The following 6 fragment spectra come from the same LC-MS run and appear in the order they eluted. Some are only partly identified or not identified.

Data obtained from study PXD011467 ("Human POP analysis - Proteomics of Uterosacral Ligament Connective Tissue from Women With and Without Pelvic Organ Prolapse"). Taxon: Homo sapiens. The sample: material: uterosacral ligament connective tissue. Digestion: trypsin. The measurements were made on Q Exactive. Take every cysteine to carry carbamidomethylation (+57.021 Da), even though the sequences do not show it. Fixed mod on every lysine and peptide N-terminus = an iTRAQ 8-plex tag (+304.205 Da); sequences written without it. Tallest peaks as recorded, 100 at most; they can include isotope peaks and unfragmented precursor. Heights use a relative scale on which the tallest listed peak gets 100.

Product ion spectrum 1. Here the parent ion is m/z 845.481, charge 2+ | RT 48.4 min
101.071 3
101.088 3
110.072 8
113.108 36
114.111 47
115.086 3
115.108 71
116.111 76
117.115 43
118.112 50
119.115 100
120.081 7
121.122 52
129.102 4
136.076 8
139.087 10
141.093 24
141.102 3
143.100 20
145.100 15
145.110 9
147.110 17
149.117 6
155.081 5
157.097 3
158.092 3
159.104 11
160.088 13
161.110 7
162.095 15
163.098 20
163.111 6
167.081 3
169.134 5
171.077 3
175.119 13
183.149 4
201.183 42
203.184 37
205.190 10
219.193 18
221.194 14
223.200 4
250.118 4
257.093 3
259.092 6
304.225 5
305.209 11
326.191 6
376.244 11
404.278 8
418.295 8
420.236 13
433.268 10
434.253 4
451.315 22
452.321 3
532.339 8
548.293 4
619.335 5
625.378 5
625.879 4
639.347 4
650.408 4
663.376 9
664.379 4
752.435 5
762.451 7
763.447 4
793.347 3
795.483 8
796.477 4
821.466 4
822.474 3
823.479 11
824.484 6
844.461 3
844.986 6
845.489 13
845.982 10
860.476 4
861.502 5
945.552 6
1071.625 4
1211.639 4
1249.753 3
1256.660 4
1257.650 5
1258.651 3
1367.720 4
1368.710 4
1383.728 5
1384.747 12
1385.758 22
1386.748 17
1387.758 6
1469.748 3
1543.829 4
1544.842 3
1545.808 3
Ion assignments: 101.07: Imm-Q | 113.11: reporter ion | 114.11: reporter ion | 115.11: reporter ion | 116.11: reporter ion | 117.12: reporter ion | 118.11: reporter ion | 119.12: reporter ion | 121.12: reporter ion | 158.09: y1-NH3 | 175.12: y1 | 420.24: b1 | 548.29: b2 | 619.34: b3 | 844.99: parent²⁺ | 845.49: parent²⁺ isotope | 860.48: b5
Best match: DQALQLQVLNSR at M+1
ID confidence: 15%
Other contenders: DQALQLQ(+0.98)VLNSR (confidence 10%)

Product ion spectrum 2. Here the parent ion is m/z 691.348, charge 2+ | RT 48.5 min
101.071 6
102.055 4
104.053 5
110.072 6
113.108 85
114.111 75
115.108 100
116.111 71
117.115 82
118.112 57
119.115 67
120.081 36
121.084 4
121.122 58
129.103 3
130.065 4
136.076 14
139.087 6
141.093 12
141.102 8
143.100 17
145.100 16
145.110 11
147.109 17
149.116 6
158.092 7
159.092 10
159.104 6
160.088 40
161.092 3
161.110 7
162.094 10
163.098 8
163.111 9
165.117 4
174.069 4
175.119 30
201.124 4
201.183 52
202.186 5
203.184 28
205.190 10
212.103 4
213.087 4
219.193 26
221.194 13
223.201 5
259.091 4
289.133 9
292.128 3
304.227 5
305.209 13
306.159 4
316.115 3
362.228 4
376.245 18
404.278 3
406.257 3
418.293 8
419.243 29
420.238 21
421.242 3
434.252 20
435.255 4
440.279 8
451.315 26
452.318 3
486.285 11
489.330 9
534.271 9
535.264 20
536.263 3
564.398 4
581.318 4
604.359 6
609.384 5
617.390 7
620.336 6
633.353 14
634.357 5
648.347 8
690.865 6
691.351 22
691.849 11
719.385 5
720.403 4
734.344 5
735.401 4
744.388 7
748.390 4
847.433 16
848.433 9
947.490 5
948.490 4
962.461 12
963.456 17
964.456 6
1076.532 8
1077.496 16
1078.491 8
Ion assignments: 102.06: Imm-E | 104.05: Imm-M | 113.11: reporter ion | 114.11: reporter ion | 115.11: reporter ion | 116.11: reporter ion | 117.12: reporter ion | 118.11: reporter ion | 119.12: reporter ion | 121.12: reporter ion | 158.09: y1-NH3 | 175.12: y1 | 289.13: y2-NH3 | 305.21: cleaved tag | 306.16: y2 | 316.12: int(AED) | 419.24: y3 | 420.24: b1 | 421.24: b1 isotope | 534.27: y4 | 535.26: b2 | 536.26: b2 isotope | 648.35: b3 | 691.35: parent²⁺ | 691.85: parent²⁺ isotope | 719.39: b4 | 734.34: y6 | 847.43: y7 | 848.43: y7 isotope | 962.46: y8 | 963.46: b6 | 964.46: b6 isotope | 1076.53: b7
Best match: DN(+0.98)LAEDIMR
ID confidence: 99%
Other contenders: -
Chemical formula: C50[13C]7H96N15[15N]O21S | Calculated mass: 1380.6862 Da

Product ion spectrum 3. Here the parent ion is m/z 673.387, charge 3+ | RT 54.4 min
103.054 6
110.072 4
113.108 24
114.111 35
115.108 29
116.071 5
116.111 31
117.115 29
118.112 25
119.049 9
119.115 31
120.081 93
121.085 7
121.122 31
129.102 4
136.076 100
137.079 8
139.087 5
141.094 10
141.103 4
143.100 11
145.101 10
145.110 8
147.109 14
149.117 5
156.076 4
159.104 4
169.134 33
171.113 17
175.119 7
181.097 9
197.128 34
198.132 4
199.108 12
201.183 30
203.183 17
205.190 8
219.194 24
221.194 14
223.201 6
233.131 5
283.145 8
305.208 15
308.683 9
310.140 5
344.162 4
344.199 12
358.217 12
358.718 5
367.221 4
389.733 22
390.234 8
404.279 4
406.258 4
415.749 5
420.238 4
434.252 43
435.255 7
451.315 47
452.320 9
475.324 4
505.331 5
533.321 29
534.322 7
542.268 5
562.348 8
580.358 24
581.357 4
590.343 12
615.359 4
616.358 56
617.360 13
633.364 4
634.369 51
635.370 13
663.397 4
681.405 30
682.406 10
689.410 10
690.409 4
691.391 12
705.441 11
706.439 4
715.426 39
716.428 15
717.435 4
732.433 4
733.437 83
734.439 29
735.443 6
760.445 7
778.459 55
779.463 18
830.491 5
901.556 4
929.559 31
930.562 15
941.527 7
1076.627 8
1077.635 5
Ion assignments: 113.11: reporter ion | 114.11: reporter ion | 115.11: reporter ion | 116.11: reporter ion | 117.12: reporter ion | 118.11: reporter ion | 119.12: reporter ion | 121.12: reporter ion | 136.08: Imm-Y | 137.08: Imm-Y isotope | 169.13: int(VP-CO) | 171.11: int(PT-CO) | 181.10: int(PT-H2O) | 197.13: int(VP) | 198.13: int(VP) isotope | 199.11: int(PT) | 344.20: int(PVF) | 389.73: y4²⁺ | 390.23: y4²⁺ isotope | 406.26: a1 | 434.25: b1 | 435.26: b1 isotope | 451.32: y1 | 452.32: y1 isotope | 505.33: a2 | 533.32: b2 | 534.32: b2 isotope | 562.35: y2-H2O | 580.36: y2 | 581.36: y2 isotope | 616.36: b3-H2O | 617.36: b3-H2O isotope | 634.37: b3 | 635.37: b3 isotope | 663.40: y3-H2O | 681.41: y3 | 682.41: y3 isotope | 705.44: a4 | 706.44: a4 isotope | 715.43: b4-H2O | 716.43: b4-H2O isotope | 717.44: b4-H2O 2nd isotope | 733.44: b4 | 734.44: b4 isotope | 735.44: b4 2nd isotope | 760.45: y4-H2O | 778.46: y4 | 779.46: y4 isotope | 830.49: b5 | 929.56: b6 | 930.56: b6 isotope | 941.53: y5 | 1076.63: b7 | 1077.64: b7 isotope
Best match: EVTVPVFYPTEK at M+1
ID confidence: 99%
Other contenders: -
Chemical formula: C81[13C]14H149N19[15N]2O26 | Calculated mass: 2016.1393 Da

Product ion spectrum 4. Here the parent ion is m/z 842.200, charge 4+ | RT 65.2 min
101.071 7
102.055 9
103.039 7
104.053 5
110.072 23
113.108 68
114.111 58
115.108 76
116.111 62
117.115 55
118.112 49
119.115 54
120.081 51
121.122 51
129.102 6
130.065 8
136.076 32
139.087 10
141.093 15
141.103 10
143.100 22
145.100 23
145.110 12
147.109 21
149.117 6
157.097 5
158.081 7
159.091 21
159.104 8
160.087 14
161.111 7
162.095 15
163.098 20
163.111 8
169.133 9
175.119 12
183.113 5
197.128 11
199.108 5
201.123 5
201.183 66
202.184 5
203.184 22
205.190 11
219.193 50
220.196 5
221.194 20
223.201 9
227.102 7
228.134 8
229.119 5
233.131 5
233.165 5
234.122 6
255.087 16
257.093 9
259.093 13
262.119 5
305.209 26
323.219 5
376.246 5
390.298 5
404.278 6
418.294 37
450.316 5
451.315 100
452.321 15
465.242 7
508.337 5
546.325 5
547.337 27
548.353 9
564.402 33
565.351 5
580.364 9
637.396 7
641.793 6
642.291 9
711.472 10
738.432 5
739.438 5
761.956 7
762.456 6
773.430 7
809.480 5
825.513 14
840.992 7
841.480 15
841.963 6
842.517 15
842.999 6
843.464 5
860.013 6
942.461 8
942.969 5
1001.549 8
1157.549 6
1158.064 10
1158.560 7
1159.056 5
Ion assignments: 101.07: Imm-Q | 102.06: Imm-E | 110.07: Imm-H | 113.11: reporter ion | 114.11: reporter ion | 115.11: reporter ion | 116.11: reporter ion | 117.12: reporter ion | 118.11: reporter ion | 119.12: reporter ion | 121.12: reporter ion | 305.21: cleaved tag | 390.30: a1 | 418.29: b1 | 451.32: y1 | 452.32: y1 isotope | 547.34: b2 | 564.40: y2 | 711.47: y3 | 773.43: b4 | 825.51: y4 | 942.46: b15²⁺ | 942.97: b15²⁺ isotope | 1001.55: b6 | 1157.55: b20²⁺
Best match: IEPELDGSAQVTSHDASTNGLINFIK at M+1
ID confidence: 80%
Other contenders: IEPELDGSAQVTSHDASTN(+0.98)GLINFIK (confidence 10%)

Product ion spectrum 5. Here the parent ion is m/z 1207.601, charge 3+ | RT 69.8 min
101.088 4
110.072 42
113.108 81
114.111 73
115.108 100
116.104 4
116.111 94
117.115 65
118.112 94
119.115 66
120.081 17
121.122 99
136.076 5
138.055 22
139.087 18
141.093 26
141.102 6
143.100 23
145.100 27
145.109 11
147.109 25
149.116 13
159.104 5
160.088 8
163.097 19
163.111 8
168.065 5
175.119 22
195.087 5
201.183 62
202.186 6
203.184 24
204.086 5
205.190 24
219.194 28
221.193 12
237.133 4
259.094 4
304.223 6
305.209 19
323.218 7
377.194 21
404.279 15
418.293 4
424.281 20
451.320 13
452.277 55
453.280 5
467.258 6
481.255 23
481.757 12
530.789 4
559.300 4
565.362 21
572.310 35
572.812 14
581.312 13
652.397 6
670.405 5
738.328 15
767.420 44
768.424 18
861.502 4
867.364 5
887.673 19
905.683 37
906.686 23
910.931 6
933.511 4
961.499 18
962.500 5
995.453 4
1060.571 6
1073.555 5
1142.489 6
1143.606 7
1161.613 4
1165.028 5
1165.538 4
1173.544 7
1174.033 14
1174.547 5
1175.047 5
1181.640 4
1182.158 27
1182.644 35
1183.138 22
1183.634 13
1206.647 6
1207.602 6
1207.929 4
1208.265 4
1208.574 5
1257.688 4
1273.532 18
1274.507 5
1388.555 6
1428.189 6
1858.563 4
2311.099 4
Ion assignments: 110.07: Imm-H | 113.11: reporter ion | 114.11: reporter ion | 115.11: reporter ion | 116.10: reporter ion | 116.11: reporter ion | 117.12: reporter ion | 118.11: reporter ion | 119.12: reporter ion | 121.12: reporter ion | 175.12: y1 | 305.21: cleaved tag | 377.19: y3 | 424.28: a1 | 452.28: b1 | 453.28: b1 isotope | 481.26: b6²⁺ | 481.76: b6²⁺ isotope | 530.79: b7²⁺ | 565.36: b2 | 572.31: b8-H2O²⁺ | 572.81: b8-H2O²⁺ isotope | 581.31: b8²⁺ | 652.40: b3 | 738.33: y6 | 767.42: b4 | 768.42: b4 isotope | 867.36: y7 | 910.93: y12²⁺ | 933.51: a6 | 961.50: b6 | 962.50: b6 isotope | 1060.57: b7 | 1142.49: y9 | 1143.61: b8-H2O | 1161.61: b8 | 1165.03: y17-NH3²⁺ | 1165.54: y17-NH3²⁺ isotope | 1173.54: y17²⁺ | 1273.53: y10 | 1388.56: y11
Best match: FLSN(+0.98)GHVTIPGQQDKDMFQETMEAMR at M+1
ID confidence: 90%
Other contenders: -
Chemical formula: C142[13C]14H247N41[15N]2O49S3 | Calculated mass: 3618.7730 Da

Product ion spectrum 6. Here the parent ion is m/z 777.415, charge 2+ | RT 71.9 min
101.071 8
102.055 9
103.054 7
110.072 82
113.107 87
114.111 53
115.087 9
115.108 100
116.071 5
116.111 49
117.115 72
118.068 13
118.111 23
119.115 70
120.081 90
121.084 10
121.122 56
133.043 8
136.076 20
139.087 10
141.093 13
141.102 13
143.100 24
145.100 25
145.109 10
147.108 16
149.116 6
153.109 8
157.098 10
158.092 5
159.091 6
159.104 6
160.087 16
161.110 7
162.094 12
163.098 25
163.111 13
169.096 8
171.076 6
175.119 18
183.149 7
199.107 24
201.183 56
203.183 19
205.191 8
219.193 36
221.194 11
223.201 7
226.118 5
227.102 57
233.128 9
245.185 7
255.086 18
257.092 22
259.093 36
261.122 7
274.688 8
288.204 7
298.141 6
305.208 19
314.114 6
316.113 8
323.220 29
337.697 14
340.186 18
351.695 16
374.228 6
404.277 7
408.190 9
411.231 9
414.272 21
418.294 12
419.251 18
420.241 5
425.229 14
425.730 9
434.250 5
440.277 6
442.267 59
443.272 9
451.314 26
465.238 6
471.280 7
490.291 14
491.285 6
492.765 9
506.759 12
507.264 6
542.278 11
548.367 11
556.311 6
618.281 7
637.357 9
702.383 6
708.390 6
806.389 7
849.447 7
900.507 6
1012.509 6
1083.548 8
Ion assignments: 102.06: Imm-E | 110.07: Imm-H | 113.11: reporter ion | 114.11: reporter ion | 115.11: reporter ion | 116.11: reporter ion | 117.12: reporter ion | 118.11: reporter ion | 119.12: reporter ion | 121.12: reporter ion | 136.08: Imm-Y | 245.19: y2 | 305.21: cleaved tag | 340.19: int(PEL) | 374.23: y3 | 408.19: int(PYF) | 414.27: a1 | 442.27: b1 | 443.27: b1 isotope | 471.28: y4 | 506.76: b5²⁺ | 507.26: b5²⁺ isotope | 542.28: b6²⁺ | 702.38: b3 | 849.45: b4 | 1012.51: b5 | 1083.55: b6
Best match: HPYFYAPELL
ID confidence: 90%
Other contenders: -
Chemical formula: C70[13C]7H108N15[15N]O18 | Calculated mass: 1552.8233 Da